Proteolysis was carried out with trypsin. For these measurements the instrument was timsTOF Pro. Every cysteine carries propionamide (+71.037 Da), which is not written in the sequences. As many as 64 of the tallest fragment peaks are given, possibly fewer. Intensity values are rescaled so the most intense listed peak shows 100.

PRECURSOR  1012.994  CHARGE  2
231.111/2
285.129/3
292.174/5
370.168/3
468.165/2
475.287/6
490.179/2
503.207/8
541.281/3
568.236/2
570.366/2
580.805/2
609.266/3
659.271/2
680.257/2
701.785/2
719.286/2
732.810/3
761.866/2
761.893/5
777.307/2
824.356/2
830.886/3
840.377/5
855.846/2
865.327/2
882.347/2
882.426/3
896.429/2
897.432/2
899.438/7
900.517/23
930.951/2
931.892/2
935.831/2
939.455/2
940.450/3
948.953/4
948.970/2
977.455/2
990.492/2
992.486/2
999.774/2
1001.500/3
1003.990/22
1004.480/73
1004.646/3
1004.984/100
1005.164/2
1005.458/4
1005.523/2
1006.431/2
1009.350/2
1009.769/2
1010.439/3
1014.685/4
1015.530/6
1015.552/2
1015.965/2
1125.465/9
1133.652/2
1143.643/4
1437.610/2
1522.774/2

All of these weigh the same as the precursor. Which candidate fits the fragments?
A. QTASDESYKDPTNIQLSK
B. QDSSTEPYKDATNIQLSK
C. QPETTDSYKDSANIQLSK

A

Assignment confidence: secure, 99%
Ion assignments:
475.287 → y4
900.517 → y8
1015.552 → y9
1143.643 → y10
1522.774 → y13
761.893 → y13(2+)
948.970 → y17(2+)
503.207 → b5
719.286 → b7
882.347 → b8
1010.439 → b9
1125.465 → b10
1437.610 → b13
896.429 → b16(2+)
570.366 → y5-H2O
940.450 → y17-NH3(2+)
370.168 → b4-H2O
865.327 → b8-NH3
830.886 → b15-H2O(2+)
930.951 → b17-H2O(2+)
1003.990 → precursor-H2O(2+)
1004.480 → precursor-NH3(2+)
1004.984 → precursor-NH3(2+) isotope